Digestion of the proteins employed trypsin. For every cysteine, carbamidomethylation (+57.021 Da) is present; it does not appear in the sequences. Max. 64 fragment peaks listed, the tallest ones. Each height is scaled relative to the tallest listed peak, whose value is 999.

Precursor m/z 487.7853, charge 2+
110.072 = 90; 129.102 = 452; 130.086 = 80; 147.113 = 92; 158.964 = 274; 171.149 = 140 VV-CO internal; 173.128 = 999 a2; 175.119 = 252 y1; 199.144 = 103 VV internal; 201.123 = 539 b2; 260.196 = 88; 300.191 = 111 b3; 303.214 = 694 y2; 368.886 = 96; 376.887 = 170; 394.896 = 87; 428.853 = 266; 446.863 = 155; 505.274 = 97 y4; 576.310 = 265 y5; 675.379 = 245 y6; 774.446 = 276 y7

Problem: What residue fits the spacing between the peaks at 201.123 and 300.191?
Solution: Between the peaks lies a gap of 99.068, matching valine (V), for which the residue mass is 99.068.

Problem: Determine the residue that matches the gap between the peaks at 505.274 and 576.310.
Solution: The peaks are 71.036 apart, matching alanine (A) with residue mass 71.037.

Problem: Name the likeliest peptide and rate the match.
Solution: SIVVASDKR [high]

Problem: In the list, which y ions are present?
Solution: y1, y2, y4, y5, y6 and y7.

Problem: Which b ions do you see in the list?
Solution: b2 and b3.

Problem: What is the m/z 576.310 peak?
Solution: That's y5 at m/z 576.310, in other words the last 5 residues (ASDKR), charge 1+.